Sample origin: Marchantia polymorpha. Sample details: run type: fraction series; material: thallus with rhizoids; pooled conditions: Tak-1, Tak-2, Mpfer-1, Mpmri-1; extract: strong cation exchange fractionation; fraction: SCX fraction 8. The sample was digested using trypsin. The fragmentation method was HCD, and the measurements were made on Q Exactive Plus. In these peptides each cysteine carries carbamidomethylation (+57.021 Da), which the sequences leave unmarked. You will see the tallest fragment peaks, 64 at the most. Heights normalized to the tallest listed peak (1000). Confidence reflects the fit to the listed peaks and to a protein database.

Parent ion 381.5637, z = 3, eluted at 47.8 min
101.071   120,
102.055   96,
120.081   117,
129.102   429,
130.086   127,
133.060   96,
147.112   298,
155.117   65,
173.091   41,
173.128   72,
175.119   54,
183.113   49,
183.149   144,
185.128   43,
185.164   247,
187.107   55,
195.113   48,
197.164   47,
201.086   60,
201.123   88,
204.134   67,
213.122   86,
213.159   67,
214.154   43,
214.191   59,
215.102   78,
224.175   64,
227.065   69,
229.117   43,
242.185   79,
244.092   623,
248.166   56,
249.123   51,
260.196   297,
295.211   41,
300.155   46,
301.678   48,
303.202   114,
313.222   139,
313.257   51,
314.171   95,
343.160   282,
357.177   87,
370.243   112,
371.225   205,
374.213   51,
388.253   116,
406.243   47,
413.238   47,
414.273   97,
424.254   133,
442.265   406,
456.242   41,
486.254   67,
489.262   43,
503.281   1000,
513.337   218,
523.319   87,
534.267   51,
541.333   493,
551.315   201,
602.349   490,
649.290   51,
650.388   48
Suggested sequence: KLAEVVDQIK [firm]
Modifications: none
Chemical formula: C51H91N13O16
Theoretical neutral mass: 1141.6707 Da
Precursor mass error: -1.2 ppm
Organism: Marchantia polymorpha
Precursor neutral mass: 1141.669 Da
Stretches of unproven order: K1-L2
Fragment ions: 503.281 -> y4+; 244.092 -> internal-DQ; 541.333 -> b5+; 602.349 -> y5+; 129.102 -> y1-H2O+; 442.265 -> b4+; 147.112 -> y1+; 260.196 -> y2+; 343.160 -> internal-VDQ; 513.337 -> a5+; 371.225 -> y3-NH3+; 313.222 -> b3+; 424.254 -> b4-H2O+; 130.086 -> y1-NH3+; 101.071 -> imm. Q; 388.253 -> y3+; 370.243 -> y3-H2O+; 414.273 -> a4+; 102.055 -> imm. E; 314.171 -> internal-LAE; 201.123 -> internal-EV-CO; 523.319 -> b5-H2O+; 357.177 -> internal-DQI; 213.122 -> b4-NH3++; 242.185 -> b2+; 215.102 -> internal-VD; 486.254 -> y4-NH3+; 224.175 -> b2-H2O+; 201.086 -> internal-AE; 214.191 -> a2+; 187.107 -> internal-VD-CO; 301.678 -> y5++; 413.238 -> internal-LAEV; 300.155 -> internal-AEV; 185.128 -> internal-LA; 229.117 -> internal-EV; 456.242 -> internal-VDQI; 295.211 -> b3-H2O+; 173.091 -> internal-AE-CO